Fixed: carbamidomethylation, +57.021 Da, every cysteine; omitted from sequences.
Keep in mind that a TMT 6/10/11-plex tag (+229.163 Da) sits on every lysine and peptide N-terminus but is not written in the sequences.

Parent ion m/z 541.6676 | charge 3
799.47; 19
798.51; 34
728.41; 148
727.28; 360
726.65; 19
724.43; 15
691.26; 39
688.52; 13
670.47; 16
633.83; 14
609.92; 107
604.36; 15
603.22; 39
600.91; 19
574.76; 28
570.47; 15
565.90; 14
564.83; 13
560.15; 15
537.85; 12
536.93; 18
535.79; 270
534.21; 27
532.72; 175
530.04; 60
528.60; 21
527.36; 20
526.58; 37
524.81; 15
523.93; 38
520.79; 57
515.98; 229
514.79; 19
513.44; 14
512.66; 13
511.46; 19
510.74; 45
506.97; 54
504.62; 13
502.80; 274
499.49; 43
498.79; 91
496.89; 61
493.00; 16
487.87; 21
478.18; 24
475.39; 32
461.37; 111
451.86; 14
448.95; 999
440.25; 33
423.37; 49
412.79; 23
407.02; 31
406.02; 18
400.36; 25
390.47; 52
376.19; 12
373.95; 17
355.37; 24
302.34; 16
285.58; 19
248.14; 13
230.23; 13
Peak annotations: {"475.39": "y2", "448.95": "y6^2+", "727.28": "b5", "412.79": "b6^2+", "461.37": "b7^2+", "510.74": "b8^2+", "574.76": "b9^2+", "535.79": "parent-H2O^3+", "728.41": "b5 isotope"}
Best candidate: AVPTEPPVQKV
ID confidence: 0.95
Cleavages seen: 5 of 10 | Protein: Adenosine 3'-phospho 5'-phosphosulfate transporter 1 (Slc35b2, Q91ZN5) | Precursor neutral mass: 1621.981 Da | Order not shown by the fragments: A1-E5, K10-V11

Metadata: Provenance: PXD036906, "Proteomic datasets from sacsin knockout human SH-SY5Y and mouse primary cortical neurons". organism=Mus musculus. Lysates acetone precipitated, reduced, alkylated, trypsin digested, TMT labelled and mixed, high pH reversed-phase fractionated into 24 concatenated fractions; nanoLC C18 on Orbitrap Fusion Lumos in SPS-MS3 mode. Digestion of the proteins employed trypsin. MS/MS fragmentation: CID. Fragment masses are of low resolution, good to about 0.5 m/z.